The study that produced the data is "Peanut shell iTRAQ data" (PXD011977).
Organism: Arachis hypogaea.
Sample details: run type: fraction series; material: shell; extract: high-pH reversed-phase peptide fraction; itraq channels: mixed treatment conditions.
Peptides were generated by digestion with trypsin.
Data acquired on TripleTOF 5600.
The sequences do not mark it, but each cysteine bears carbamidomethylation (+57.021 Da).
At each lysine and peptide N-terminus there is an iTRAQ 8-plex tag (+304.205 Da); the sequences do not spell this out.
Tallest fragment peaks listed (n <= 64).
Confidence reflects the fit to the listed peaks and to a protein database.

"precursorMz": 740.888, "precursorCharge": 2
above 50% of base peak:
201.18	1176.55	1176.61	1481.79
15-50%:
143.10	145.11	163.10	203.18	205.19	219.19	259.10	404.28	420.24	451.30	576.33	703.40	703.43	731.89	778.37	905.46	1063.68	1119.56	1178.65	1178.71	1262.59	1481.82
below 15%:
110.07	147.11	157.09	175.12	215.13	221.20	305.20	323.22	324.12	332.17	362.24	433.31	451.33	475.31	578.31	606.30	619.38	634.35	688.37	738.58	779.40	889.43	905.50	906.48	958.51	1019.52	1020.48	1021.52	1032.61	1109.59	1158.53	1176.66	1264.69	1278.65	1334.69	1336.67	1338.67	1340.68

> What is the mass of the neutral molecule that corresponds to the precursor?
Using (m/z − 1.00728) × 2, the mass is 1479.761 Da.

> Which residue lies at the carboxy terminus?
Arginine [R].

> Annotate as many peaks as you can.
- 175.12: y1
- 703.40: y7
- 905.46: y9
- 1020.48: y10
- 1119.56: y11
- 362.24: b1
- 576.33: b3
- 778.37: b5
- 1019.52: b8
- 433.31: a2
- 731.89: prec-H2O++

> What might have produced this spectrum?
GVDSDLGAISSR
ID confidence: very high

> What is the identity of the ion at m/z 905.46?
The signal at m/z 905.46 is annotated y9: the last 9 residues (SDLGAISSR), charge 1+.

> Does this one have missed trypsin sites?
No site was missed.

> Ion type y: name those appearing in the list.
y1, y7, y9, y10 and y11.

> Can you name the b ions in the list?
b1, b3, b5 and b8.